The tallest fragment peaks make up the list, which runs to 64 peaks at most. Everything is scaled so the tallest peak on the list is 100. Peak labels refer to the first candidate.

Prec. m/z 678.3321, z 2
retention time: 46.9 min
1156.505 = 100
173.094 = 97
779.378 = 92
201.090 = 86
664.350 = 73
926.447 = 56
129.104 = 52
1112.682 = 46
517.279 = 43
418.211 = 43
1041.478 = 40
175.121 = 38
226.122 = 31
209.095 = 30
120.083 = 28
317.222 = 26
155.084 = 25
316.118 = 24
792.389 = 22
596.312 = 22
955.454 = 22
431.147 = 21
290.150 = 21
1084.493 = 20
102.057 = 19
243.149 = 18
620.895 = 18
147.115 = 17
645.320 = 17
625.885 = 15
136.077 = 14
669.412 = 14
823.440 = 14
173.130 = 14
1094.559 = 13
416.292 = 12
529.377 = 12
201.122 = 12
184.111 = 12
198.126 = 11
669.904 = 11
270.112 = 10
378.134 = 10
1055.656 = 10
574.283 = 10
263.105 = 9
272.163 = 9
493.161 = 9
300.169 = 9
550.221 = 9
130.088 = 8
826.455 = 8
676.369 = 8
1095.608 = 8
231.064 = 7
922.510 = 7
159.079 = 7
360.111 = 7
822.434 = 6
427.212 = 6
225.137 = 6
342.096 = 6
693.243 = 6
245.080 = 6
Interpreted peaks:
mz,ion
175.12,y1 +R
290.15,y2 +D
427.21,y3 +H
574.28,y4 +F
645.32,y5 +A
792.39,y6 +F
955.45,y7 +Y
1084.49,y8 +E
159.08,b2 +TG
272.16,b3 +I
102.06,E immonium
120.08,F immonium
136.08,Y immonium
Best match: TGIEYFAFHDR
Confidence: 0.90
Modified residues: none
Theoretical neutral mass: 1354.6306 Da
Backbone bonds with an ion: 9 of 10
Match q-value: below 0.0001
Neutral mass: 1354.650 Da
Another precursor seems to contribute: NKGGQDLILVGIK [z=2] - y1 147.12, b2 243.15, b3 300.17, y3 317.22, y4 416.29, y5 529.38, b8 826.46, y10 1055.66, y11 1112.68

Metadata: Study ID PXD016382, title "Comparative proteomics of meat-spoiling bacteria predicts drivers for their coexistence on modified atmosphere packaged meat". Experimental condition: material: bacterial cells; medium: meat simulation medium; time: exponential growth phase. For digestion, trypsin was used. Acquired on Q Exactive HF-X with HCD.